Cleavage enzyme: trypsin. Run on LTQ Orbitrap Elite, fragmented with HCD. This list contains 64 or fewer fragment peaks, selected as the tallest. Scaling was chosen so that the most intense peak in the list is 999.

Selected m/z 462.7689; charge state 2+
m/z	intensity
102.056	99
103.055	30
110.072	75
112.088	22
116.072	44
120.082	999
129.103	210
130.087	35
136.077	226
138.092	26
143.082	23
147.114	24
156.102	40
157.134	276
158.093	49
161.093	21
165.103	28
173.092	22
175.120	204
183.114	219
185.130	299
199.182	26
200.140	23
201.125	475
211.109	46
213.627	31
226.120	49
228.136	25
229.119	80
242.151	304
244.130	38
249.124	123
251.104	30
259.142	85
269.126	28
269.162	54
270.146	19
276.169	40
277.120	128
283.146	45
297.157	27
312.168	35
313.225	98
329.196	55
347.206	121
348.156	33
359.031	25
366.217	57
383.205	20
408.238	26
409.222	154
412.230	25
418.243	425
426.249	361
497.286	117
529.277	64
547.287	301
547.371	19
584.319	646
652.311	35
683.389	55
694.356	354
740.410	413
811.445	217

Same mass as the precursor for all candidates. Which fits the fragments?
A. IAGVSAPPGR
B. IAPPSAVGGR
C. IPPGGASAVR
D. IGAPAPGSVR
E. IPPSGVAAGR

The answer is A.

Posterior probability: 99%
Identified fragments: 175.120 y1; 329.196 y3; 426.249 y4; 497.286 y5; 584.319 y6; 683.389 y7; 740.410 y8; 811.445 y9; 185.130 b2; 242.151 b3; 158.093 y1-NH3; 312.168 y3-NH3; 408.238 y4-H2O; 409.222 y4-NH3; 157.134 a2; 226.120 int GVS-H2O; 228.136 int AGV; 244.130 int GVS; 112.088 R-NH3 immonium